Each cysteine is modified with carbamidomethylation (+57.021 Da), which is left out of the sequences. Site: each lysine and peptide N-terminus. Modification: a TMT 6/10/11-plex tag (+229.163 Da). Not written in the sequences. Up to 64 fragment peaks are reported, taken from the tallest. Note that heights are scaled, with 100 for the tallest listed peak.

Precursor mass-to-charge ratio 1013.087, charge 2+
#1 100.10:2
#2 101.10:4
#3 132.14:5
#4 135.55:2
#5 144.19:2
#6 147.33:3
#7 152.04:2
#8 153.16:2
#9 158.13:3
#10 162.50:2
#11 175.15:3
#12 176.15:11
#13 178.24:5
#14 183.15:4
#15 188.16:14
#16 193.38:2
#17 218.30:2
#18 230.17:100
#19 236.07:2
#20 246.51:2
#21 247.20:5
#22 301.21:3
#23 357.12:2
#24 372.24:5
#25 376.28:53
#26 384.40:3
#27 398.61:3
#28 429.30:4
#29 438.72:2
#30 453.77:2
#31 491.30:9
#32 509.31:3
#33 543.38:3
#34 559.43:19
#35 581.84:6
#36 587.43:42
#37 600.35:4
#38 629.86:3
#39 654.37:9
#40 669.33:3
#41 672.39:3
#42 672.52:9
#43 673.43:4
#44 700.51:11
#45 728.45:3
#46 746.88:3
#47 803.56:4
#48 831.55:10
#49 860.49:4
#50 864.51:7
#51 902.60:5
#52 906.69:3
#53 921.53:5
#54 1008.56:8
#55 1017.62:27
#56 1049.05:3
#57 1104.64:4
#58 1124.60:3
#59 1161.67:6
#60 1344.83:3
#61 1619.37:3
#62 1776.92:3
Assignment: KIMADSGPIYDK - almost certain, 99%
Theoretical neutral mass: 2024.1585 Da
Explained intensity: 68%
Protein: Thrombospondin-1 (THBS1, P07996)
Organism: Homo sapiens
Measured neutral mass: 2024.159 Da
Residues whose order the peaks leave open: none
Annotated peaks:
230.17,whole tag
376.28,y1
587.43,b1
1017.62,b5
559.43,a1
700.51,b2
831.55,b3
672.52,a2
491.30,y2
654.37,y3
1008.56,y7
864.51,y5
1161.67,b7
921.53,y6
902.60,b4
1104.64,b6
803.56,a3
629.86,b8^2

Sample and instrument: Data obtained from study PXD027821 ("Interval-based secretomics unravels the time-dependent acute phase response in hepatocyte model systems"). The sample was taken from Homo sapiens. Secretomes dried, processed by SP3, digested with trypsin/LysC, TMT-labelled, pooled, high-pH reversed-phase fractionated into 8 fractions; nanoLC C18 50 cm, DDA on Q Exactive Plus or Orbitrap Fusion Lumos. The sample: material: secretome (cell culture supernatant). Proteins were subjected to digestion with trypsin.